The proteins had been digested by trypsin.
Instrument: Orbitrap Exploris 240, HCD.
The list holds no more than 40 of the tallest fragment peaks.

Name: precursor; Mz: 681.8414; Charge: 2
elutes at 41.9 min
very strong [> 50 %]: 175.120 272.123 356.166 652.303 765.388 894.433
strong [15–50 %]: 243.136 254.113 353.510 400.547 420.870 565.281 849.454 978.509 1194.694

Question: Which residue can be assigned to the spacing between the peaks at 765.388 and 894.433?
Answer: Observed 129.045, residue mass 129.043, matched to glutamate (E).

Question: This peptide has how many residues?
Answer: A total of 11 residues.

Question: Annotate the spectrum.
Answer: 175.120: y(1), 565.281: y(4), 652.303: y(5), 765.388: y(6), 894.433: y(7), 356.166: b(3), 243.136: LE internal

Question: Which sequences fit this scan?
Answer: (-17.03)-QMLLELSENFR
Posterior probability: 99%

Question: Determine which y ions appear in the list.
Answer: y1, y4, y5, y6 and y7.